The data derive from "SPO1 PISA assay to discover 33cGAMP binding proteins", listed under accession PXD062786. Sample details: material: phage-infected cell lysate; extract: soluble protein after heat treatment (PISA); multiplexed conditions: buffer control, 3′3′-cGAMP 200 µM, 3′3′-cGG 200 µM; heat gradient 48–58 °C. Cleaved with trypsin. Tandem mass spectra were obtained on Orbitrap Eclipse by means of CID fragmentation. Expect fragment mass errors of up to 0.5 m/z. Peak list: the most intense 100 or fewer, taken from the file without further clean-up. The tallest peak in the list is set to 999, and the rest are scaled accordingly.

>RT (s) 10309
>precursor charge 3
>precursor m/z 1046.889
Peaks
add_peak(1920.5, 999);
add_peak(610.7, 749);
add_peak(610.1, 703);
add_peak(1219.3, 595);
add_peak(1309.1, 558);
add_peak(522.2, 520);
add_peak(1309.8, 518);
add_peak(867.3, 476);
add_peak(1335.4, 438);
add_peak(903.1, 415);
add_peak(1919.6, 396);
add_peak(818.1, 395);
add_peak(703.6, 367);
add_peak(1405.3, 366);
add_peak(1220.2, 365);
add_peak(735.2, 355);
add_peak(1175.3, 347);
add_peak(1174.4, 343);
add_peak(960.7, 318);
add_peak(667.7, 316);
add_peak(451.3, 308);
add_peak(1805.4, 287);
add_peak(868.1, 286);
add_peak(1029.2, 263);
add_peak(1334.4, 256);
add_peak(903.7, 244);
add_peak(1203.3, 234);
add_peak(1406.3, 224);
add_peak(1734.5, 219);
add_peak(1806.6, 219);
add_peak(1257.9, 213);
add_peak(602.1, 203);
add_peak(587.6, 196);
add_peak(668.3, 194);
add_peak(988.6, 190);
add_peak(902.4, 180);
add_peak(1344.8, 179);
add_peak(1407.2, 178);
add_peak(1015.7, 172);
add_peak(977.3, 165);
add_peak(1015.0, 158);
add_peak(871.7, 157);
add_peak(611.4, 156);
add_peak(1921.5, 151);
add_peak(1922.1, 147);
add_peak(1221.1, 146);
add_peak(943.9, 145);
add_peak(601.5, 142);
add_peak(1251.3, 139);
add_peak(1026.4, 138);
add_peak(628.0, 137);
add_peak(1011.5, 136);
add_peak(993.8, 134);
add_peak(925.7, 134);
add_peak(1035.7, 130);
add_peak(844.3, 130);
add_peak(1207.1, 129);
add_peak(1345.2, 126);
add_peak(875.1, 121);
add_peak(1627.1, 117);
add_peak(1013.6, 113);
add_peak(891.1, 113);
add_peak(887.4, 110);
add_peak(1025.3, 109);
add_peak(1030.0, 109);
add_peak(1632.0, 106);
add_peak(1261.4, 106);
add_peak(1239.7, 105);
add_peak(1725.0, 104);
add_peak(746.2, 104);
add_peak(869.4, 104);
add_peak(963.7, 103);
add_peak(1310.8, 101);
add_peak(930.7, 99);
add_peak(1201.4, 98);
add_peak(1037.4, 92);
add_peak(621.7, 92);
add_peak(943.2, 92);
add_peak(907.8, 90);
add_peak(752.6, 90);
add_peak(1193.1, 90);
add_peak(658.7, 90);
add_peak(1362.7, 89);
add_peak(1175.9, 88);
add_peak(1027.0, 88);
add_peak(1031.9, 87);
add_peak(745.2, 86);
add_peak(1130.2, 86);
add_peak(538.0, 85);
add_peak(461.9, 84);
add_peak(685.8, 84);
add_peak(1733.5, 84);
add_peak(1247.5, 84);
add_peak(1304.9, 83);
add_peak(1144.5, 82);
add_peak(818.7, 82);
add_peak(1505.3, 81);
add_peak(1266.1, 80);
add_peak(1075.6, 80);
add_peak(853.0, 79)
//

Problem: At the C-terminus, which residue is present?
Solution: K (lysine).

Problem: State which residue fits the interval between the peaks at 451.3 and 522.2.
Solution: Between the peaks lies a gap of 70.9, matching alanine (A), for which the residue mass is 71.0.

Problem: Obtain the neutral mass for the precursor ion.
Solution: Multiplying (m/z − 1.00728) by 3 gives a neutral mass of 3137.645 Da.

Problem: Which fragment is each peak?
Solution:
| m/z | ion |
|---|---|
| 451.3 | y1 +K(tmtpro) |
| 522.2 | y2 +A |
| 735.2 | y4 +NV |
| 1219.3 | y9 |
| 1334.4 | y10 +D |
| 667.7 | y10 2+ |
| 1405.3 | y11 +A |
| 752.6 | y12 2+ +V |
| 875.1 | y14 2+ +DE |
| 1261.4 | b9 |
| 818.1 | b12 2+ +EDE |
| 1733.5 | b13 +V |
| 867.3 | b13 2+ |
| 903.1 | b14 2+ +A |
| 1919.6 | b15 +D |
| 960.7 | b15 2+ |
| 1309.1 | b22 2+ |
| 1344.8 | b23 2+ +A |
| 1201.4 | y9-H2O |
| 1335.4 | b23-H2O 2+ |
| 610.1 | y9 2+ or b3-H2O |
| 1174.4 | b8 or y20 2+ |
| 1220.2 | y9 13C |
| 1406.3 | y11 13C |

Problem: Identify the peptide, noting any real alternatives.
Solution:
#1 (tmtpro)-PILYVANVSEDEVADPSGNENVAK(tmtpro), 0.99